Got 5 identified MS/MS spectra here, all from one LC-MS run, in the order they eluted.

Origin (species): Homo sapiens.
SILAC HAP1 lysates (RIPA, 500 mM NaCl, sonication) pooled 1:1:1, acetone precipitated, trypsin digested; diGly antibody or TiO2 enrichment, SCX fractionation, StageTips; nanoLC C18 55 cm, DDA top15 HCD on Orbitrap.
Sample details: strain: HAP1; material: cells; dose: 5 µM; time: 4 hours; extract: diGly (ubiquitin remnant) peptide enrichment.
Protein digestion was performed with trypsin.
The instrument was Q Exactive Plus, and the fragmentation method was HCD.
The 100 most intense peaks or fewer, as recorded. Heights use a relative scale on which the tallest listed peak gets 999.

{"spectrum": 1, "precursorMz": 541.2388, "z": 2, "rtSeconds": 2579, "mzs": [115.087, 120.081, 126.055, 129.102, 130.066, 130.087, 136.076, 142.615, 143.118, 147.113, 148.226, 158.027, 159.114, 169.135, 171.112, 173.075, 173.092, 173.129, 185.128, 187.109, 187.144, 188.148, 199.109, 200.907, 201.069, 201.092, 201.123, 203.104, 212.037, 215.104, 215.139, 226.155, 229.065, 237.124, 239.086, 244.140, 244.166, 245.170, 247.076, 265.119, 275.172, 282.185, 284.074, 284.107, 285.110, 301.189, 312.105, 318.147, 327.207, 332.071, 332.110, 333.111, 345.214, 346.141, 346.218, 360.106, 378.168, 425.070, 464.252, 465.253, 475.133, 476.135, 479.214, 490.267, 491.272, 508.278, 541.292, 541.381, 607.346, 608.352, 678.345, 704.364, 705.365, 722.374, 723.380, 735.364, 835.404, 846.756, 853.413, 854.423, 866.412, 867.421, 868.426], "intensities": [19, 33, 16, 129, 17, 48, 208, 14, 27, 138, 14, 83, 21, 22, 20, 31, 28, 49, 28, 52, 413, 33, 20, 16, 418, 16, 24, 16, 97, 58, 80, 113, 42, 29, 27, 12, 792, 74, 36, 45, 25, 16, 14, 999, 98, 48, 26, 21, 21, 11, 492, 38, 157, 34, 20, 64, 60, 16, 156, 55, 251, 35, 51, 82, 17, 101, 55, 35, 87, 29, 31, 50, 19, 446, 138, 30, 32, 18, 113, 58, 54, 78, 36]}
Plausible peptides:
* C[+125.0477]MDVYTPK (confidence 0.90)
What each peak is:
mz,ion
147.113,y1
244.166,y2
345.214,y3
508.278,y4
607.346,y5
722.374,y6
853.413,y7
360.106,b2
475.133,b3
129.102,y1-H2O
130.087,y1-NH3
226.155,y2-H2O
327.207,y3-H2O
490.267,y4-H2O
704.364,y6-H2O
835.404,y7-H2O
201.069,a1
332.110,a2
171.112,internal-TP-CO
187.109,internal-DV-CO
199.109,internal-TP
215.104,internal-DV
237.124,internal-YT-CO
247.076,internal-MD
265.119,internal-YT
346.141,internal-MDV
378.168,internal-DVY
479.214,internal-DVYT
136.076,imm. Y
245.170,y2 13C
333.111,a2 13C
346.218,y3 13C
476.135,b3 13C
491.272,y4-H2O 13C
608.352,y5 13C
705.365,y6-H2O 13C
723.380,y6 13C
854.423,y7 13C
Probably mixed in: TLMGVDPGYK (2+), giving b2 215.139, y4 464.252, y6 678.345, y7 735.364, y8 866.412

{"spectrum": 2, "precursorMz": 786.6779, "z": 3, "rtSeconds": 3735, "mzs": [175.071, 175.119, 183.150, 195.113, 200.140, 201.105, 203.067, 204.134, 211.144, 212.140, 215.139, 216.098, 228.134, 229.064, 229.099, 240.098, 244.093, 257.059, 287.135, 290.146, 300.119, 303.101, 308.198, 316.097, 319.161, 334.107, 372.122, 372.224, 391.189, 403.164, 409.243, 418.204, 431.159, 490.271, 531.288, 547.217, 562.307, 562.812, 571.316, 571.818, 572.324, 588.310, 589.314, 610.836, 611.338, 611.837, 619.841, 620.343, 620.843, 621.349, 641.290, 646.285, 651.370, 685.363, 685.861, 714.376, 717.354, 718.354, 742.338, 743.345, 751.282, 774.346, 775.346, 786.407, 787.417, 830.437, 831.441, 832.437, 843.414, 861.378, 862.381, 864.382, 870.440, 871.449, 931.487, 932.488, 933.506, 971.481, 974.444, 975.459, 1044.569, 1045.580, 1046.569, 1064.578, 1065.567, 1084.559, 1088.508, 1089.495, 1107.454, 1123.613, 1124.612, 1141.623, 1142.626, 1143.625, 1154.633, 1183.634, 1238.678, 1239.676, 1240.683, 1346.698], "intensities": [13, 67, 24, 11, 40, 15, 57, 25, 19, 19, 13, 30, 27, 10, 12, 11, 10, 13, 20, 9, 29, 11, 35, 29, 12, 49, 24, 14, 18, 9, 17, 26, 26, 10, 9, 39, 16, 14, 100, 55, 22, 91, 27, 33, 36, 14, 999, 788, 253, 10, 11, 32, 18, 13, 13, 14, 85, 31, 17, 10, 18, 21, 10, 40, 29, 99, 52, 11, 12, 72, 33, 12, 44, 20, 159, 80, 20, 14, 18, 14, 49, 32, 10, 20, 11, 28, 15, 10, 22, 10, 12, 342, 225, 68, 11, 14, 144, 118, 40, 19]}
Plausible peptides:
* TGGAYGEDLGADYNLSQVC[+125.0477]DGK (confidence 0.90)
What each peak is:
mz,ion
204.134,y2
319.161,y3
547.217,y4
646.285,y5
774.346,y6
861.378,y7
1088.508,y9
216.098,b3
287.135,b4
751.282,b8
864.382,b9
1107.454,b12
775.346,y6 13C
862.381,y7 13C
Probably mixed in: NIYVLQELDNPGAK (2+), giving b2 228.134, y4 372.224, y7 714.376, y9 971.481, y10 1084.559, y11 1183.634, y12 1346.698

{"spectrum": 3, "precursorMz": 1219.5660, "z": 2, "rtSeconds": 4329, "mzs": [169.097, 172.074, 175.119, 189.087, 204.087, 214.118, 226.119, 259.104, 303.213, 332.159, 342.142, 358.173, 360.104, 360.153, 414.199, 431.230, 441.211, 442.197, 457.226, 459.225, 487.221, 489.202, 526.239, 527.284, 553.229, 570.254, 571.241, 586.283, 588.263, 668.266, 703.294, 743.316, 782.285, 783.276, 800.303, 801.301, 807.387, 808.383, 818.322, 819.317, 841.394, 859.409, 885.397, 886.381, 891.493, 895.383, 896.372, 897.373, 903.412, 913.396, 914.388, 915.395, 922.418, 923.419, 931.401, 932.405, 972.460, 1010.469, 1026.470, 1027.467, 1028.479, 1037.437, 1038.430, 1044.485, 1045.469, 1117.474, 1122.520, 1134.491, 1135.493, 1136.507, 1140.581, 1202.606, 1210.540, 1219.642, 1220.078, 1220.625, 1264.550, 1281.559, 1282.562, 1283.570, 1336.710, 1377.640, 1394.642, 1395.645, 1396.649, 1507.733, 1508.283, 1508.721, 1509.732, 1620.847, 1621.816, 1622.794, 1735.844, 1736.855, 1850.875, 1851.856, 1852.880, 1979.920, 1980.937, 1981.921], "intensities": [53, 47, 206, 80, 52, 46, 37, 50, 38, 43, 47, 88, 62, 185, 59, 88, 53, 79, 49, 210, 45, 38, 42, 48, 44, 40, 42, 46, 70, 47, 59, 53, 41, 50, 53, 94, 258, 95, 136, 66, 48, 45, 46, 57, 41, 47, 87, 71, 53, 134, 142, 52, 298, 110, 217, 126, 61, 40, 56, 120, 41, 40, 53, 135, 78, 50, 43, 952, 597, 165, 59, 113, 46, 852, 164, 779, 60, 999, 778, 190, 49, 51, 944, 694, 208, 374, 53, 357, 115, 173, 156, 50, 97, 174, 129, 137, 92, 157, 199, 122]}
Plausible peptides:
* TSGNVEDDLIIFPDDC[+125.0477]EFKR (confidence 0.90)
What each peak is:
mz,ion
175.119,y1
303.213,y2
807.387,y5
922.418,y6
1037.437,y7
1134.491,y8
1281.559,y9
1394.642,y10
1507.733,y11
1735.844,y13
1850.875,y14
1979.920,y15
189.087,b2
360.153,b4
459.225,b5
588.263,b6
703.294,b7
818.322,b8
931.401,b9
1044.485,b10
1117.474,y8-NH3
1264.550,y9-NH3
1377.640,y10-NH3
859.409,y13-H2O++
342.142,b4-H2O
441.211,b5-H2O
442.197,b5-NH3
570.254,b6-H2O
571.241,b6-NH3
800.303,b8-H2O
801.301,b8-NH3
913.396,b9-H2O
914.388,b9-NH3
1026.470,b10-H2O
1027.467,b10-NH3
332.159,a4
903.412,a9
172.074,internal-GN
214.118,internal-NV
259.104,internal-SGN
358.173,internal-SGNV
360.104,internal-EDD
808.383,y5 13C
915.395,b9-NH3 13C
923.419,y6 13C
932.405,b9 13C
1028.479,b10-NH3 13C
1135.493,y8 13C
1282.562,y9 13C
1283.570,y9 13C2
1395.645,y10 13C
1396.649,y10 13C2
1736.855,y13 13C
1980.937,y15 13C

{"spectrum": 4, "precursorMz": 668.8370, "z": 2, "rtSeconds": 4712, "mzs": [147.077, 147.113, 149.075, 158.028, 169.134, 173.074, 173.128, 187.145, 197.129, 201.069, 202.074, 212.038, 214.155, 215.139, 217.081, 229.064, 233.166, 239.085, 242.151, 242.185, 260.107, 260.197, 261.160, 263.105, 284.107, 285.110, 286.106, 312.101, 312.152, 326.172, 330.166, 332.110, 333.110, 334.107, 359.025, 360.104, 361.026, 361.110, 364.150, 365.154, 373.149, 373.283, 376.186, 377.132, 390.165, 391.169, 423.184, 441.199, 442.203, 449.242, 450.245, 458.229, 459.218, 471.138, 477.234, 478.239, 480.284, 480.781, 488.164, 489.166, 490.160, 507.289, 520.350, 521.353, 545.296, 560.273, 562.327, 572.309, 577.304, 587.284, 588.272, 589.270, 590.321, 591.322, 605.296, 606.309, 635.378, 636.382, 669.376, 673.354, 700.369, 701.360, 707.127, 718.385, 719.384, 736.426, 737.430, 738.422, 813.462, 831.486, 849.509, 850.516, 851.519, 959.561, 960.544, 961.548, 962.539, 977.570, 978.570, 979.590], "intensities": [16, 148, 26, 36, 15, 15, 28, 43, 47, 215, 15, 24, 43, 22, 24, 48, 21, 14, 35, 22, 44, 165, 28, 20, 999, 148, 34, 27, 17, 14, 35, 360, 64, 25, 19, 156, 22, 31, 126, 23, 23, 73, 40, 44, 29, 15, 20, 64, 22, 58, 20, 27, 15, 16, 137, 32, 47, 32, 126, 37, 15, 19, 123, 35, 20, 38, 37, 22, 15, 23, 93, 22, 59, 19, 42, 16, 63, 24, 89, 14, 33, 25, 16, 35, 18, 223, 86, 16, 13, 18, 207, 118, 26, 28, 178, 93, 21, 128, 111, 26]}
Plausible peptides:
* C[+125.0477]MQLTDFILK (confidence 0.90)
What each peak is:
mz,ion
147.113,y1
260.197,y2
373.283,y3
520.350,y4
635.378,y5
736.426,y6
849.509,y7
977.570,y8
360.104,b2
488.164,b3
242.185,y2-H2O
959.561,y8-H2O
960.544,y8-NH3
480.284,y8-H2O++
471.138,b3-NH3
201.069,a1
332.110,a2
187.145,internal-LT-CO
197.129,internal-LT-H2O
214.155,internal-QL-CO
215.139,internal-LT
217.081,internal-TD
233.166,internal-FI-CO
242.151,internal-QL
260.107,internal-MQ
261.160,internal-FI
263.105,internal-DF
330.166,internal-LTD
364.150,internal-TDF
376.186,internal-DFI
458.229,internal-QLTD
477.234,internal-LTDF
202.074,a1 13C
333.110,a2 13C
361.110,b2 13C
365.154,internal-TDF 13C
478.239,internal-LTDF 13C
480.781,y8-H2O++ 13C
489.166,b3 13C
521.353,y4 13C
636.382,y5 13C
737.430,y6 13C
850.516,y7 13C
851.519,y7 13C2
961.548,y8-NH3 13C
978.570,y8 13C

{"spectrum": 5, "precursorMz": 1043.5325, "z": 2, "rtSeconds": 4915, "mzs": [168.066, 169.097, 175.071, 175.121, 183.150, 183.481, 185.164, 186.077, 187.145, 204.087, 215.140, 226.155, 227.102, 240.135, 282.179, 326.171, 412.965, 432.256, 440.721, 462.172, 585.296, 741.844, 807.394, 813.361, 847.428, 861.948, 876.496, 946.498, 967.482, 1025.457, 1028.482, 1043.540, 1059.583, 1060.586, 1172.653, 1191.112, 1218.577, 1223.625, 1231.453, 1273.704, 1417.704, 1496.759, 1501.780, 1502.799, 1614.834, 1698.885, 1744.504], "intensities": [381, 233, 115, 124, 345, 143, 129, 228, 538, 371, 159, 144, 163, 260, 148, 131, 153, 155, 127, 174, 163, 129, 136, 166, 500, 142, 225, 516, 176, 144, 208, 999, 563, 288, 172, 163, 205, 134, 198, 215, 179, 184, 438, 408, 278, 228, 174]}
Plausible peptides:
* TSDPALC[+125.0477]TLIVSAAADSAVR (confidence 0.90)
What each peak is:
mz,ion
175.121,y1
432.256,y4
847.428,y9
946.498,y10
1059.583,y11
1172.653,y12
1273.704,y13
1501.780,y14
1614.834,y15
585.296,b6
813.361,b7
1060.586,y11 13C